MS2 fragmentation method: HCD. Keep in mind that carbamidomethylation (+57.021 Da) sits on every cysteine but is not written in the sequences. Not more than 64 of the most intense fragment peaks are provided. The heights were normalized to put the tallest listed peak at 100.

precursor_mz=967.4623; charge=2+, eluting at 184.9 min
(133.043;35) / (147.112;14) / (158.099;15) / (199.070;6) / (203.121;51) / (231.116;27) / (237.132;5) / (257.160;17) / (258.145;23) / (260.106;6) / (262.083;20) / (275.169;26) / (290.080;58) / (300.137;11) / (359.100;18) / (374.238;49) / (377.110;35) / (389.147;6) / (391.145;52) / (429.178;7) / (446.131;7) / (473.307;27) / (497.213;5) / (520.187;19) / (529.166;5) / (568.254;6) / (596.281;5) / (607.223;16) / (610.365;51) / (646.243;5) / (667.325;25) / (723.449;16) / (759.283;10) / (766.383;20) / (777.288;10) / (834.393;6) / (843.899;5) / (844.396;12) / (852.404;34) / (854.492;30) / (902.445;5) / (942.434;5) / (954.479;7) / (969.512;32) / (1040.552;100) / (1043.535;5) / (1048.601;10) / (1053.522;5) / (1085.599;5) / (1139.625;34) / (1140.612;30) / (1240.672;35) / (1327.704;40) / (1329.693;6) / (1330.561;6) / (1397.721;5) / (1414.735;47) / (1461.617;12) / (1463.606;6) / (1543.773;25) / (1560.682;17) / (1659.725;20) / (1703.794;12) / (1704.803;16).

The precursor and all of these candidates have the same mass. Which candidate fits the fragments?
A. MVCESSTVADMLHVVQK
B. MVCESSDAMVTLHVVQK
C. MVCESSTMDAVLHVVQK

Answer A: MVCESSTVADMLHVVQK. b and y ions matched: 22 for A, 19 for B and 20 for C.

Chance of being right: 0.99
Matched peaks: immonium C(cam) (133.043), y1 (147.112), a2 (203.121), b2 (231.116), internal HV (237.132), y2-H2O (257.160), y2-NH3 (258.145), internal VC (260.106), internal CE-CO (262.083), y2 (275.169), internal CE (290.080), internal CES-H2O (359.100), y3 (374.238), internal CES (377.110), internal VCE (389.147), b3 (391.145), y4 (473.307), internal DMLH (497.213), b4 (520.187), b5 (607.223), y5 (610.365), y6 (723.449), b7-H2O (777.288), y15-NH3²⁺ (843.899), y15²⁺ (852.404), y7 (854.492), y8 (969.512), y9 (1040.552), y10 (1139.625), y11 (1240.672), y12 (1327.704), y13-NH3 (1397.721), y13 (1414.735), b13 (1461.617), y14 (1543.773), b14 (1560.682), y15 (1703.794), y15+i (1704.803)